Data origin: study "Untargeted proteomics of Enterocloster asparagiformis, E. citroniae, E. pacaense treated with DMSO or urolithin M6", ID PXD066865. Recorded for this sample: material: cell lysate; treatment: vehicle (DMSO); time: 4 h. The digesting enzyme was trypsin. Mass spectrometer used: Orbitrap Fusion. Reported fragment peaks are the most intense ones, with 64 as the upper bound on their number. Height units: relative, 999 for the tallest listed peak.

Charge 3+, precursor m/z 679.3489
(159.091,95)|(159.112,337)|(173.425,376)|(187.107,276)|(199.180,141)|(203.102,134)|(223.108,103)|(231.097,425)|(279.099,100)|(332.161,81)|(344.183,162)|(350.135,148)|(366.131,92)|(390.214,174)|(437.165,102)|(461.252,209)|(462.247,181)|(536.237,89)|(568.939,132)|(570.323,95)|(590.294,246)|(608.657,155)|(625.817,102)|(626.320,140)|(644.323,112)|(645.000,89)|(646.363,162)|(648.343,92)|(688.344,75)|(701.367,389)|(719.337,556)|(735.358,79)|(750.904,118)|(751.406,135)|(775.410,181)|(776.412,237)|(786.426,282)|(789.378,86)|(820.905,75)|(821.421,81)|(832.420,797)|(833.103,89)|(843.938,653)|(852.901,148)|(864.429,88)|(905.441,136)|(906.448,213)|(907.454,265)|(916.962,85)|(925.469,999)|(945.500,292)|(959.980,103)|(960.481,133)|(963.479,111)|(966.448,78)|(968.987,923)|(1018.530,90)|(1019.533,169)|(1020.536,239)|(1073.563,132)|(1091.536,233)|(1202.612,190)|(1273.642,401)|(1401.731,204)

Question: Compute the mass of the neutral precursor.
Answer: Computed: 2035.025 Da. Method: (m/z − 1.00728) × 3.

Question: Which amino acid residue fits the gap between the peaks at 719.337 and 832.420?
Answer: Between the peaks lies a gap of 113.083, matching leucine or isoleucine (L/I), for which the residue mass is 113.084.

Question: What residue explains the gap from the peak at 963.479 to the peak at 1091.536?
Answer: The observed gap, 128.057, agrees with the residue mass of glutamine (Q), 128.059.

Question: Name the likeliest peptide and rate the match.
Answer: VSYDAVKAEQILEEAGWK (confidence 99%)

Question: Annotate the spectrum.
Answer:
- imm. W, 159.091
- a2, 159.112
- b2, 187.107
- internal YD, 279.099
- b3-H2O, 332.161
- internal YDA, 350.135
- internal SYD, 366.131
- y3, 390.214
- internal SYDA, 437.165
- y4, 461.252
- b5, 536.237
- y5, 590.294
- y12 2+, 701.367
- y6, 719.337
- y13 2+, 750.904
- y13 2+ iso1, 751.406
- y14 2+, 786.426
- y7, 832.420
- y15 2+, 843.938
- y16-NH3 2+, 916.962
- y16 2+, 925.469
- y8, 945.500
- y17-H2O 2+, 959.980
- y17-NH3 2+, 960.481
- b9, 963.479
- y17 2+, 968.987
- y9, 1073.563
- b10, 1091.536
- y10, 1202.612
- y11, 1273.642
- y12, 1401.731